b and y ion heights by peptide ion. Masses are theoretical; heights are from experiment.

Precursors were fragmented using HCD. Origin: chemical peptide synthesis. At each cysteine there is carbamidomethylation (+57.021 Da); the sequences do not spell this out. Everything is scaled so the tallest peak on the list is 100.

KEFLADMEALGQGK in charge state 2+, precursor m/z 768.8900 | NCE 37
m=147.113;h=16 (y1)
m=204.134;h=62 (y2)
m=258.145;h=30 (b2)
m=332.193;h=22 (y3)
m=389.214;h=100 (y4)
m=405.213;h=20 (b3)
m=417.213;h=3 (y8 2+)
m=502.298;h=43 (y5)
m=518.297;h=9 (b4)
m=573.336;h=42 (y6)
m=589.334;h=10 (b5)
m=702.378;h=16 (y7)
m=704.361;h=12 (b6)
m=833.419;h=20 (y8)
m=835.402;h=6 (b7)
m=948.445;h=20 (y9)
m=964.444;h=10 (b8)
m=1019.483;h=30 (y10)
m=1035.482;h=13 (b9)
m=1132.567;h=13 (y11)
m=1148.566;h=3 (b10)
m=1279.635;h=10 (y12)
m=1408.678;h=4 (y13)

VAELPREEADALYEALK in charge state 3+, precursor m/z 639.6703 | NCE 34
m=147.113;h=94 (y1)
m=171.113;h=100 (b2)
m=260.197;h=42 (y2)
m=300.155;h=45 (b3)
m=331.234;h=39 (y3)
m=460.277;h=18 (y4)
m=623.340;h=39 (y5)
m=704.359;h=10 (y12 2+)
m=736.424;h=10 (y6)
m=752.886;h=66 (y13 2+)
m=807.461;h=21 (y7)
m=809.428;h=46 (y14 2+)
m=829.407;h=10 (b15 2+)
m=873.949;h=99 (y15 2+)
m=909.468;h=83 (y16 2+)
m=922.488;h=11 (y8)
m=995.516;h=14 (b9)
m=1110.543;h=16 (b10)
m=1181.580;h=25 (b11)

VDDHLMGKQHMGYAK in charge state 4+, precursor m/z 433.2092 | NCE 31
m=147.113;h=40 (y1)
m=215.103;h=5 (b2)
m=218.150;h=20 (y2)
m=353.671;h=20 (y6 2+)
m=381.213;h=6 (y3)
m=438.235;h=32 (y4)
m=467.188;h=6 (b4)
m=467.569;h=46 (y12 3+)
m=481.747;h=6 (y8 2+)
m=505.911;h=22 (y13 3+)
m=510.258;h=28 (y9 2+)
m=544.254;h=100 (y14 3+)
m=569.275;h=38 (y5)
m=575.778;h=48 (y10 2+)
m=580.273;h=4 (b5)
m=581.277;h=5 (b10 2+)
m=632.320;h=38 (y11 2+)
m=700.850;h=4 (y12 2+)
m=706.334;h=32 (y6)
m=834.393;h=11 (y7)
m=1019.509;h=8 (y9)

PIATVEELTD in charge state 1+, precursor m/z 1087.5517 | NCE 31
m=211.144;h=30 (b2)
m=235.092;h=2 (y2)
m=282.181;h=100 (b3)
m=383.229;h=3 (b4)
m=482.297;h=11 (b5)
m=611.340;h=13 (b6)
m=740.383;h=4 (b7)
m=853.467;h=4 (b8)

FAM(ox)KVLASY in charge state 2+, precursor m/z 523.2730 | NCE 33
m=182.081;h=100 (y1)
m=219.113;h=20 (b2)
m=269.113;h=68 (y2)
m=340.150;h=4 (y3)
m=366.148;h=13 (b3)
m=389.220;h=2 (b7 2+)
m=449.739;h=2 (y8 2+)
m=494.243;h=9 (b4)
m=593.312;h=19 (b5)
m=680.398;h=10 (y6)
m=706.396;h=14 (b6)
m=777.433;h=15 (b7)
m=827.433;h=15 (y7)
m=864.465;h=8 (b8)
m=898.470;h=9 (y8)

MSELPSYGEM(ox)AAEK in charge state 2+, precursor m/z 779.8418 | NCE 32
m=147.113;h=4 (y1)
m=219.080;h=23 (b2)
m=276.155;h=3 (y2)
m=347.193;h=3 (y3)
m=348.122;h=77 (b3)
m=418.230;h=5 (y4)
m=457.700;h=1 (y8 2+)
m=461.206;h=9 (b4)
m=549.742;h=32 (y10 2+)
m=565.265;h=7 (y5)
m=606.284;h=5 (y11 2+)
m=694.308;h=3 (y6)
m=751.329;h=18 (y7)
m=914.392;h=14 (y8)
m=1001.424;h=16 (y9)
m=1098.477;h=100 (y10)
m=1211.561;h=5 (y11)
m=1340.604;h=1 (y12)
m=1427.636;h=1 (y13)

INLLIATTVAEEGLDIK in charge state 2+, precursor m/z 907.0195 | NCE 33
m=147.113;h=5 (y1)
m=228.134;h=77 (b2)
m=260.197;h=8 (y2)
m=341.218;h=100 (b3)
m=375.224;h=7 (y3)
m=454.302;h=34 (b4)
m=488.308;h=4 (y4)
m=545.329;h=17 (y5)
m=567.386;h=5 (b5)
m=638.424;h=3 (b6)
m=674.372;h=11 (y6)
m=803.415;h=10 (y7)
m=874.452;h=24 (y8)
m=973.520;h=14 (y9)
m=1074.568;h=15 (y10)
m=1175.615;h=23 (y11)
m=1246.652;h=46 (y12)
m=1359.737;h=27 (y13)
m=1472.821;h=7 (y14)
m=1585.905;h=2 (y15)

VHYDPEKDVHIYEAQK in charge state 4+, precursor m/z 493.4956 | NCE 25
m=147.113;h=3 (y1)
m=237.135;h=18 (b2)
m=346.208;h=2 (y3)
m=376.203;h=4 (y6 2+)
m=400.198;h=2 (b3)
m=407.528;h=5 (b10 3+)
m=410.887;h=1 (y10 3+)
m=444.732;h=2 (y7 2+)
m=445.223;h=3 (b11 3+)
m=475.251;h=4 (y4)
m=486.253;h=100 (y12 3+)
m=492.725;h=12 (b8 2+)
m=499.577;h=1 (b12 3+)
m=515.225;h=32 (b4)
m=542.591;h=2 (b13 3+)
m=551.780;h=3 (y9 2+)
m=566.270;h=2 (b14 3+)
m=578.949;h=14 (y14 3+)
m=610.788;h=12 (b10 2+)
m=615.828;h=4 (y10 2+)
m=624.636;h=9 (y15 3+)
m=638.314;h=10 (y5)
m=680.349;h=1 (y11 2+)
m=728.875;h=3 (y12 2+)
m=751.398;h=4 (y6)
m=848.902;h=2 (b14 2+)

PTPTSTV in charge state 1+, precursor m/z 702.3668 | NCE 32
m=199.108;h=25 (b2)
m=219.134;h=4 (y2)
m=306.166;h=7 (y3)
m=397.208;h=7 (b4)
m=407.214;h=3 (y4)
m=484.240;h=4 (b5)
m=504.266;h=100 (y5)
m=585.288;h=3 (b6)
m=605.314;h=11 (y6)

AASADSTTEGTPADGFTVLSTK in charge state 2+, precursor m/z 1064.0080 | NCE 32
m=143.081;h=8 (b2)
m=147.113;h=9 (y1)
m=230.114;h=11 (b3)
m=248.160;h=11 (y2)
m=301.151;h=7 (b4)
m=335.193;h=31 (y3)
m=416.178;h=19 (b5)
m=448.277;h=36 (y4)
m=503.210;h=6 (b6)
m=547.345;h=17 (y5)
m=604.257;h=3 (b7)
m=648.393;h=20 (y6)
m=705.305;h=2 (b8)
m=795.461;h=5 (y7)
m=834.348;h=2 (b9)
m=852.483;h=29 (y8)
m=967.509;h=12 (y9)
m=992.417;h=3 (b11)
m=1028.490;h=2 (y21 2+)
m=1038.547;h=4 (y10)
m=1135.599;h=100 (y11)
m=1236.647;h=14 (y12)
m=1293.668;h=36 (y13)
m=1422.711;h=13 (y14)
m=1523.759;h=15 (y15)
m=1624.807;h=6 (y16)
m=1711.839;h=3 (y17)

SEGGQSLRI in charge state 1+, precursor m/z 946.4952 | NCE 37
m=217.082;h=70 (b2)
m=274.103;h=25 (b3)
m=288.203;h=35 (y2)
m=331.125;h=28 (b4)
m=401.287;h=12 (y3)
m=459.183;h=24 (b5)
m=546.215;h=27 (b6)
m=659.299;h=11 (b7)
m=730.421;h=100 (y7)
m=815.401;h=41 (b8)

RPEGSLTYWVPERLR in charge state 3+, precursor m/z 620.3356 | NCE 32
m=175.119;h=31 (y1)
m=222.656;h=16 (y3 2+)
m=254.161;h=6 (b2)
m=288.203;h=4 (y2)
m=335.703;h=38 (y5 2+)
m=371.198;h=6 (b7 2+)
m=383.204;h=9 (b3)
m=385.238;h=11 (y6 2+)
m=444.304;h=4 (y3)
m=452.730;h=2 (b8 2+)
m=478.277;h=14 (y7 2+)
m=527.257;h=4 (b5)
m=545.769;h=10 (b9 2+)
m=559.809;h=7 (y8 2+)
m=573.347;h=2 (y4)
m=595.304;h=2 (b10 2+)
m=640.341;h=12 (b6)
m=670.399;h=100 (y5)
m=710.391;h=3 (y11 2+)
m=738.902;h=19 (y12 2+)
m=741.389;h=27 (b7)
m=769.468;h=14 (y6)
m=786.402;h=13 (b13 2+)
m=803.423;h=16 (y13 2+)
m=842.944;h=13 (b14 2+)
m=851.949;h=56 (y14 2+)
m=904.452;h=64 (b8)
m=955.547;h=8 (y7)
m=1090.532;h=23 (b9)
m=1118.611;h=3 (y8)
m=1189.600;h=10 (b10)
m=1415.695;h=5 (b12)